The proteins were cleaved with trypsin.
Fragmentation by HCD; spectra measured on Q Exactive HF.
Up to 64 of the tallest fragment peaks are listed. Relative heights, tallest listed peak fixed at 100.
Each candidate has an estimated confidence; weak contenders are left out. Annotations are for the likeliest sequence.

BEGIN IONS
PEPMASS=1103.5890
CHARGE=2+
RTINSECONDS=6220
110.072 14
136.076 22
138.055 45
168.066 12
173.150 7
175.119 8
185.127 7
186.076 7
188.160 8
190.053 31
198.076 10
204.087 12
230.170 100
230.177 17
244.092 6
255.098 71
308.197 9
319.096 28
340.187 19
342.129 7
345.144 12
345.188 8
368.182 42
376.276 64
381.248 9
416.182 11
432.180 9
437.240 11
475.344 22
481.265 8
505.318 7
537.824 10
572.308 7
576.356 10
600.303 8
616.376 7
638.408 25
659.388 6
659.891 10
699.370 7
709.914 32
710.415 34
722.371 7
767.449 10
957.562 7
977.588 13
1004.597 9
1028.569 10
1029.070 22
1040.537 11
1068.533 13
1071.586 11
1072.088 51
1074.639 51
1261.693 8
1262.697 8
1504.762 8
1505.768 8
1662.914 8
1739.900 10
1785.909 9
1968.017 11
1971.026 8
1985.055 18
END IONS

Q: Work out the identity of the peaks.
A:
* 230.17 = tag ion
* 255.10 = b2-CH4SO
* 376.28 = y1
* 1074.64 = y7
* 368.18 = b3-CH4SO
* 710.42 = y10(2+) iso1
* 709.91 = y10(2+)
* 190.05 = b1
* 319.10 = b2
* 638.41 = y3
* 475.34 = y2
* 136.08 = immonium Y
* 340.19 = internal PLE
* 1068.53 = b9-CH4SO
* 977.59 = y6
* 1071.59 = parent-CH4SO(2+)
* 437.24 = internal PPLE
* 659.89 = y9(2+) iso1
* 767.45 = y4
* 432.18 = b3
* 308.20 = internal PPL
* 1505.77 = b13-CH4SO iso1
* 345.19 = internal TSR
* 1504.76 = b13-CH4SO
* 600.30 = internal PPLEY
* 481.27 = b4-CH4SO
* 699.37 = internal PPLEYV
* 659.39 = y9(2+)

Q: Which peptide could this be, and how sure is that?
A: {"(ac)-M(ox)ELIQDTSRPPLEYVK(tmt)": 0.99}

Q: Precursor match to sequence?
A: Theoretical m/z = 1103.5850, thus error = +3.6 ppm.

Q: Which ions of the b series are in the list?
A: b1, b2 and b3.